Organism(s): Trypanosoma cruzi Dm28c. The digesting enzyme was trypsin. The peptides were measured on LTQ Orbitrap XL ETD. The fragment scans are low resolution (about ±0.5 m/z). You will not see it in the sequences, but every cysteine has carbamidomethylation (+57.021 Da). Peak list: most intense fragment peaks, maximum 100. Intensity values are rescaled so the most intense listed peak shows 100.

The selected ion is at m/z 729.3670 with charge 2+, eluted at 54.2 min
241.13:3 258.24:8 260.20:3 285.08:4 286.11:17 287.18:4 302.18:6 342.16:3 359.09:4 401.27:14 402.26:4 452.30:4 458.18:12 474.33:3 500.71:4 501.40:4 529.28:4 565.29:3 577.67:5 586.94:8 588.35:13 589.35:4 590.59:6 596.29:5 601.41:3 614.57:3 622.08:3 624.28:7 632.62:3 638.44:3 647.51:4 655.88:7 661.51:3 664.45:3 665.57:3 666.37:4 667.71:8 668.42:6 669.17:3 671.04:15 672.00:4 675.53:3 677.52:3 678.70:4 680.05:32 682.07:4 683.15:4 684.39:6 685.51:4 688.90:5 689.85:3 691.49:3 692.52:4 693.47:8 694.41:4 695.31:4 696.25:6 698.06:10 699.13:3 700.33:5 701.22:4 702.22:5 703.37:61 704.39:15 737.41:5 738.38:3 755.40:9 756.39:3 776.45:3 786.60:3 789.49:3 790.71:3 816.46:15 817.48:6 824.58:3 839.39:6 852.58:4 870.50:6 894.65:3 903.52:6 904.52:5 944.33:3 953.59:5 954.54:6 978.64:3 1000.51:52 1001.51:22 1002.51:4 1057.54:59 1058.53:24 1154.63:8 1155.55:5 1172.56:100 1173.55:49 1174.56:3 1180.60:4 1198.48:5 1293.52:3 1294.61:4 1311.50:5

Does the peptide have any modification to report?
Negative.

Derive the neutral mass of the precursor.
1456.719 Da [(m/z − 1.00728) × 2].

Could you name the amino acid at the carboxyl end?
Lysine (K)

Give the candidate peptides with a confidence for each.
VWDGPSIDNDVLK, probability 0.99

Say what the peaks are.
258.24  a2
260.20  y2
286.11  b2
401.27  b3
402.26  b3 13C
458.18  b4
474.33  y4
586.94  y11²⁺
588.35  y5
589.35  y5 13C
624.28  b6-H2O
671.04  y12-H2O²⁺
680.05  y12²⁺
703.37  y6
704.39  y6 13C
737.41  b7-H2O
755.40  b7
756.39  b7 13C
816.46  y7
817.48  y7 13C
870.50  b8
903.52  y8
1000.51  y9
1001.51  y9 13C
1057.54  y10
1058.53  y10 13C
1154.63  y11-H2O
1172.56  y11
1173.55  y11 13C
1180.60  b11-H2O
1198.48  b11
1293.52  b12-H2O
1294.61  b12-NH3

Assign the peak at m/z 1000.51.
It is y9 at m/z 1000.51: the last 9 residues (PSIDNDVLK), charge 1+.